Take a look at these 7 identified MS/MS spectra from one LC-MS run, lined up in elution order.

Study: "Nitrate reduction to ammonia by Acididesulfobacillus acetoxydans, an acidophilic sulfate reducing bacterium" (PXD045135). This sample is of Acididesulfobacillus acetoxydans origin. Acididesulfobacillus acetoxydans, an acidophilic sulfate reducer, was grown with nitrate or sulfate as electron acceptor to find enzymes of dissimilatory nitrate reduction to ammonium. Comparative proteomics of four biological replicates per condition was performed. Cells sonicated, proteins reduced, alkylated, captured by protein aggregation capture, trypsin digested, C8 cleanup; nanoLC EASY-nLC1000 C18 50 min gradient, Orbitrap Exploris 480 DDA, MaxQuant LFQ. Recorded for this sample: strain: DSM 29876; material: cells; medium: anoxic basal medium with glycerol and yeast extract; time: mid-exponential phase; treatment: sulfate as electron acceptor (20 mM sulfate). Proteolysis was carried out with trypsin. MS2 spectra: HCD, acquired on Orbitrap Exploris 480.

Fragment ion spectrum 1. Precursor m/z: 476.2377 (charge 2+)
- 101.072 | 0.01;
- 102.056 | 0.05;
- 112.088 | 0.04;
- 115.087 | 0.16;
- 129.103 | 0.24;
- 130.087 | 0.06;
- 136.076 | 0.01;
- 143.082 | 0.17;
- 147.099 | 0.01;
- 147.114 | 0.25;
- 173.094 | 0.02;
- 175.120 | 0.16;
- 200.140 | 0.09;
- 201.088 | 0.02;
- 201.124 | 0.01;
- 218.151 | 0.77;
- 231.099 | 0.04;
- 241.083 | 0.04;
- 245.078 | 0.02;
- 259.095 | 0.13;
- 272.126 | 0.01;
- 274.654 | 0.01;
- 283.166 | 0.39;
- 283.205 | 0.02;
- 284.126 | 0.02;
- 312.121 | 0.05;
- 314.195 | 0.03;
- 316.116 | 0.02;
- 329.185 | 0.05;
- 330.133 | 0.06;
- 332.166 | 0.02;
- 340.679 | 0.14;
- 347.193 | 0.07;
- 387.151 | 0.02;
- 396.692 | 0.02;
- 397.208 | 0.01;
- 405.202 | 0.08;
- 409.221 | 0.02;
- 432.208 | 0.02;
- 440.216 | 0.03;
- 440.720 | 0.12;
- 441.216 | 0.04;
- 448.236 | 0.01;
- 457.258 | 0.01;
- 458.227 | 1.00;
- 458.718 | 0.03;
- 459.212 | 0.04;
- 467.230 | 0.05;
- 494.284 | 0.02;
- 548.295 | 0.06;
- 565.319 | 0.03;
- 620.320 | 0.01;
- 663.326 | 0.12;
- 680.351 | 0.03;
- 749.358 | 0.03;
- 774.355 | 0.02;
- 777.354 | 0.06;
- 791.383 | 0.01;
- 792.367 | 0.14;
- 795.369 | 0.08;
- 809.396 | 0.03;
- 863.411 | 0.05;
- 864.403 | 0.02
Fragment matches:
- y1+ +R, 175.12
- y3+ +YR, 494.28
- y4+ +A, 565.32
- y4++, 283.17
- y5+ +D, 680.35
- y5++, 340.68
- y6+ +E, 809.40
- y6++, 405.20
- y7++ +A, 440.72
- b2+ +AA, 143.08
- b3+ +E, 272.13
- b4+ +D, 387.15
- b7+ +AYR, 777.35
- y2-NH3+, 314.20
- y4-NH3+, 548.30
- y4-NH3++, 274.65
- y5-NH3+, 663.33
- y5-NH3++, 332.17
- y6-H2O+, 791.38
- y6-NH3+, 792.37
- y6-NH3++, 396.69
- y7-NH3+, 863.41
- y7-NH3++, 432.21
- a2+, 115.09
- a7+, 749.36
- precursor-H2O++, 467.23
- internal AED, 316.12
- E immonium, 102.06
- R-NH3 immonium, 112.09
- Y immonium, 136.08
Ranking:
1) AAEDAYRR [0.99]
Bonds covered: 6 of 7

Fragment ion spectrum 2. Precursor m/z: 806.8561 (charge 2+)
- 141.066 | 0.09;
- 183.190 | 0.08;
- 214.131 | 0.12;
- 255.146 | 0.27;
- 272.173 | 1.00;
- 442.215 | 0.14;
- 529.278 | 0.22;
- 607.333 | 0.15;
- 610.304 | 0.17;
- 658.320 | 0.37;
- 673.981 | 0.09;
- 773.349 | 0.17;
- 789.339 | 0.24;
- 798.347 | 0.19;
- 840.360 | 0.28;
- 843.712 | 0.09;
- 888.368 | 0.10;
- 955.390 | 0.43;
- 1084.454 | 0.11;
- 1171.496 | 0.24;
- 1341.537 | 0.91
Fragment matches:
- y2+ +PR, 272.17
- y5+ +AGE, 529.28
- y6+ +E, 658.32
- y7+ +D, 773.35
- y8+ +D, 888.37
- y11+ +PGE, 1171.50
- b2+ +GR, 214.13
- b5+ +GGN, 442.22
- b9+, 840.36
- b10+ +D, 955.39
- b11+ +E, 1084.45
- b14+ +AGE, 1341.54
- y2-NH3+, 255.15
- precursor-NH3++, 798.35
Ranking:
1) GRGGNPGEDDEAGEPR [0.90]
Bonds covered: 7 of 15

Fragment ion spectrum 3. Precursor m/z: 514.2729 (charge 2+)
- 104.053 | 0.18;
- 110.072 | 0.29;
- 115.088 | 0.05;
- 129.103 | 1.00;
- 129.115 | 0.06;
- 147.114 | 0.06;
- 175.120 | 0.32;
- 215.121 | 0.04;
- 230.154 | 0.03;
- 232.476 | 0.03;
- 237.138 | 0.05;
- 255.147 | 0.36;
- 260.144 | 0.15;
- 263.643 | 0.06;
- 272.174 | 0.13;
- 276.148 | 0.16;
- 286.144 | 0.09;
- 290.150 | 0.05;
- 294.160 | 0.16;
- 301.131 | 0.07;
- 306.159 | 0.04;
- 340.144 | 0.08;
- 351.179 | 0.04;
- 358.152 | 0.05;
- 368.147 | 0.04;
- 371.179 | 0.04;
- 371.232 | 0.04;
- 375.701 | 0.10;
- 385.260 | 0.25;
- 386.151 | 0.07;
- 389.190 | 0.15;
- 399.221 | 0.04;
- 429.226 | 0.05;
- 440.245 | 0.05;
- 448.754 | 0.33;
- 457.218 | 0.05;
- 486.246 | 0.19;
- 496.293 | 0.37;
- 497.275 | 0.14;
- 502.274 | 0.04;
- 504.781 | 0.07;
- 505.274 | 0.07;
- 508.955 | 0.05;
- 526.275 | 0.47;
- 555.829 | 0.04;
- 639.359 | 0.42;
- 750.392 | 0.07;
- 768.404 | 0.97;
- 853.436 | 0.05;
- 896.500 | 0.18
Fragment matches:
- y1+ +R, 175.12
- y2+ +D, 290.15
- y4+ +HV, 526.28
- y4++, 263.64
- y5+ +I, 639.36
- y6+ +E, 768.40
- y7+ +K, 896.50
- y7++, 448.75
- b2+ +MK, 260.14
- b3+ +E, 389.19
- b4+ +I, 502.27
- b7+ +HVD, 853.44
- y6-H2O+, 750.39
- y6-H2O++, 375.70
- y7-NH3++, 440.25
- b3-H2O+, 371.18
- precursor-H2O++, 505.27
- internal HV, 237.14
- internal KEI, 371.23
- M immonium, 104.05
- H immonium, 110.07
- R immonium, 129.12
Ranking:
1) MKEIHVDR [0.99]
Bonds covered: 6 of 7

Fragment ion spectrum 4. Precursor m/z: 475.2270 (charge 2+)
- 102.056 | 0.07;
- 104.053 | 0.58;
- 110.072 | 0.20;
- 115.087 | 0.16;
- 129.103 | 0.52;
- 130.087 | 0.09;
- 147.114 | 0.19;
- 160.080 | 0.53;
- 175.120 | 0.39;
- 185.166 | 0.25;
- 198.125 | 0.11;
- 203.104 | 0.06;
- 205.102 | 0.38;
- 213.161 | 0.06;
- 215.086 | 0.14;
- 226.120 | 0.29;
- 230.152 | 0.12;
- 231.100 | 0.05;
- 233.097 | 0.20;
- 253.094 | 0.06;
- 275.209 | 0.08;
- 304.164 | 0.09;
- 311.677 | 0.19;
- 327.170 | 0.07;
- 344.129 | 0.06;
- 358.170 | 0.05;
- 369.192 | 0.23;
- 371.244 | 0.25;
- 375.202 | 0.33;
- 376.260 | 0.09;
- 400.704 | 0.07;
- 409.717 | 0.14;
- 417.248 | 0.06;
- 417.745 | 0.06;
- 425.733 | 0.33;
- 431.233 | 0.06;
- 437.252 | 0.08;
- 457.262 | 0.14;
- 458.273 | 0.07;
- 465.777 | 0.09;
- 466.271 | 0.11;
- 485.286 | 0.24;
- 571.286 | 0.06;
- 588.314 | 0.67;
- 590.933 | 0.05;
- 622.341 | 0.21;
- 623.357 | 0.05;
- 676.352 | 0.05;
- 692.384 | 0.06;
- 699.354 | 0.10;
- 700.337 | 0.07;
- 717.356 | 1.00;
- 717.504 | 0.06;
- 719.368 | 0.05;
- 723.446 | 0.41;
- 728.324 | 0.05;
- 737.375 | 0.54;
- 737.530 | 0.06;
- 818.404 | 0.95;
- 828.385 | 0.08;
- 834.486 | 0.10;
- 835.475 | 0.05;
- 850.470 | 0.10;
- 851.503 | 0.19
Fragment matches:
- y1+ +R, 175.12
- y2+ +E, 304.16
- y3+ +A, 375.20
- y5+ +NV, 588.31
- y6+ +E, 717.36
- y7+ +T, 818.40
- b2+ +MT, 233.10
- y3-NH3+, 358.17
- y5-NH3+, 571.29
- y6-H2O+, 699.35
- y6-NH3+, 700.34
- y7-H2O++, 400.70
- b2-H2O+, 215.09
- b3-H2O+, 344.13
- a2+, 205.10
- internal TE-CO, 203.10
- internal TE, 231.10
- E immonium, 102.06
- M immonium, 104.05
Ranking:
1) MTENVAER [0.99]
Bonds covered: 6 of 7

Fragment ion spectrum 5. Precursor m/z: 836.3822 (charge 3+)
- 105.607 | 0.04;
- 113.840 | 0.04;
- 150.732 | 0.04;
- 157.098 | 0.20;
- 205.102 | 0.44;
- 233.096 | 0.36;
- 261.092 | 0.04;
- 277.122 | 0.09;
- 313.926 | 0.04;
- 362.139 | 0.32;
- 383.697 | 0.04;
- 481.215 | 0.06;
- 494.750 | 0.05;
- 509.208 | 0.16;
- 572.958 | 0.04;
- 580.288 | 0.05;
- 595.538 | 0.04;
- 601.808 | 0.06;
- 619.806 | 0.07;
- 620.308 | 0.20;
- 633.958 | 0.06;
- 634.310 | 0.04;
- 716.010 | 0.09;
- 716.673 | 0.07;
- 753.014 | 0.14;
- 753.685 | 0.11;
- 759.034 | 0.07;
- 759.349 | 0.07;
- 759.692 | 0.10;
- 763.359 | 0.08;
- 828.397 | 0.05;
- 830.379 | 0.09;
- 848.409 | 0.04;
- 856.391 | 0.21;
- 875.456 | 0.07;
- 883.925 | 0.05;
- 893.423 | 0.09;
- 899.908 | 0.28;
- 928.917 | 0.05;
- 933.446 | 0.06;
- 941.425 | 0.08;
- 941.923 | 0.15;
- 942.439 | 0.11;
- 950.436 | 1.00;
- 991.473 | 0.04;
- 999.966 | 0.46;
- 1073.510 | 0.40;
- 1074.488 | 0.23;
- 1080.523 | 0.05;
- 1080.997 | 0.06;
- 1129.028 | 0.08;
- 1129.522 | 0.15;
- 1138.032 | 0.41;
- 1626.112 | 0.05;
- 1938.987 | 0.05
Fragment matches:
- y9++, 494.75
- y11++ +VD, 601.81
- y14++ +HAD, 763.36
- y16++ +GE, 856.39
- y17++ +S, 899.91
- y18++ +T, 950.44
- y19++ +V, 999.97
- y20++ +F, 1073.51
- y21++ +E, 1138.03
- b2+ +TM, 233.10
- b3+ +E, 362.14
- b4+ +F, 509.21
- y18-H2O++, 941.43
- y18-NH3++, 941.92
- y21-H2O++, 1129.03
- y21-NH3++, 1129.52
- b16-H2O++, 893.42
- a2+, 205.10
- a4+, 481.22
- precursor-H2O+++, 830.38
- internal ME, 261.09
- internal EF, 277.12
Ranking:
1) TMEFVTSGEHADVDRKGGRGNED [0.90]
Bonds covered: 9 of 22

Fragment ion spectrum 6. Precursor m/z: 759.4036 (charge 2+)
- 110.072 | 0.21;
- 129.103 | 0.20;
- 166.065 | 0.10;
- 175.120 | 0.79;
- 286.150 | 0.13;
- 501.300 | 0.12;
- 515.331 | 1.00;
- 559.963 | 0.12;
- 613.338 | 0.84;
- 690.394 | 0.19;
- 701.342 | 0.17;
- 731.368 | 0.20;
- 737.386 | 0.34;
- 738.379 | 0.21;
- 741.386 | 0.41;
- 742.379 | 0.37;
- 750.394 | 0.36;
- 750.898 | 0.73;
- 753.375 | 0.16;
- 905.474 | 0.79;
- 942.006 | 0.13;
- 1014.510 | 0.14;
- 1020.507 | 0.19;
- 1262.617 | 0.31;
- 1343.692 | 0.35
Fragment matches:
- y1+ +R, 175.12
- y6+, 690.39
- y8+ +NT, 905.47
- y9+ +D, 1020.51
- y11+ +EI, 1262.62
- b5+, 613.34
- b9+, 1014.51
- b12+ +TVE, 1343.69
- y2-H2O+, 286.15
- y12-NH3++, 701.34
- precursor-H2O++, 750.39
- precursor-NH3++, 750.90
Ranking:
1) VREIDNTSVTVER [0.90]
Bonds covered: 6 of 12

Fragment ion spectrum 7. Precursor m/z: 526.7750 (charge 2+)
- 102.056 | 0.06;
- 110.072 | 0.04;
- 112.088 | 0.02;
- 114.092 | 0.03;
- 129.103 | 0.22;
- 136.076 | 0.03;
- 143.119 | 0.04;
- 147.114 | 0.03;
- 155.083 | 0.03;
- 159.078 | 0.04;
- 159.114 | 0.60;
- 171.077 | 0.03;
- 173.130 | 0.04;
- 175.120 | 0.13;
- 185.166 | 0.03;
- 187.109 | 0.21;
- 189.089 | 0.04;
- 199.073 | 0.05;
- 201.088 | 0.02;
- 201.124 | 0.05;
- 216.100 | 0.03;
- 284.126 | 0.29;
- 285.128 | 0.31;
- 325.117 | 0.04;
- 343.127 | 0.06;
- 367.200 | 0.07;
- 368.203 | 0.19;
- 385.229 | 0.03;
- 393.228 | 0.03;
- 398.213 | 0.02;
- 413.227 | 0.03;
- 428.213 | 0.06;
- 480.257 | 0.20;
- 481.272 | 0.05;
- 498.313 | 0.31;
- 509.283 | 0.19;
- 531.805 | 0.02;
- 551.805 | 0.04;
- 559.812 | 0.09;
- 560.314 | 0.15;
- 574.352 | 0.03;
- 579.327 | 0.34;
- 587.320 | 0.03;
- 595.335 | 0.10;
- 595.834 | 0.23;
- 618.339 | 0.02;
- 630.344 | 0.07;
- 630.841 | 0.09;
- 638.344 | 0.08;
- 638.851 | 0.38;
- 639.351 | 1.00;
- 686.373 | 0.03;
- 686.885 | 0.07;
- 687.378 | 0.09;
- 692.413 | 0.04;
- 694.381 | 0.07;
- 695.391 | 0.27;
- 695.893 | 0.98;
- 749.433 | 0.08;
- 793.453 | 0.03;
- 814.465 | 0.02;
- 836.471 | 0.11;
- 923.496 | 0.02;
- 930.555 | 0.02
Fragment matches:
- y1+ +R, 175.12
- y3+ +FA, 393.23
- y4+ +S, 480.26
- y5+ +V, 579.33
- y6+ +I, 692.41
- y7+ +G, 749.43
- y8+ +S, 836.47
- y9+ +S, 923.50
- b2-H2O+, 199.07
- b4-H2O+, 343.13
- a1+, 102.06
- a2+, 189.09
- R-NH3 immonium, 112.09
Ranking:
1) ESSGIVSFAR [0.90]
Bonds covered: 8 of 9